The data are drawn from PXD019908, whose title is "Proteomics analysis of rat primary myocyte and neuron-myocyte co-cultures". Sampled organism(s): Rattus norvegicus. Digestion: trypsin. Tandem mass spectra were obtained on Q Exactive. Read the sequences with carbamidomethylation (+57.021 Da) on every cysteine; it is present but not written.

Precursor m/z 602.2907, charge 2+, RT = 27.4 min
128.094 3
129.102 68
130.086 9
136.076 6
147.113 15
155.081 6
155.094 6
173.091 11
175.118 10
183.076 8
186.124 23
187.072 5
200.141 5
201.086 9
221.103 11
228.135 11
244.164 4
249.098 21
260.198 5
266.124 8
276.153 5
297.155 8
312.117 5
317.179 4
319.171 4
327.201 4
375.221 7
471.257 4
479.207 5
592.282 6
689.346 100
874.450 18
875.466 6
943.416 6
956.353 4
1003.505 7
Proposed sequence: EAEGKPLCSGR (prob. 0.99)
Chemical formula: C48H82N16O18S
Mass error: -3.8 ppm
Explained intensity: 48%
Backbone bonds with an ion: 7 of 10
Observed mass: 1202.567 Da
Peaks accounted for: 175.118 (y1); 319.171 (y3); 479.207 (y4); 592.282 (y5); 689.346 (y6); 874.450 (y8); 1003.505 (y9); 201.086 (b2); 183.076 (b2-H2O); 312.117 (b3-H2O); 173.091 (a2); 186.124 (int. GK); 187.072 (int. EG)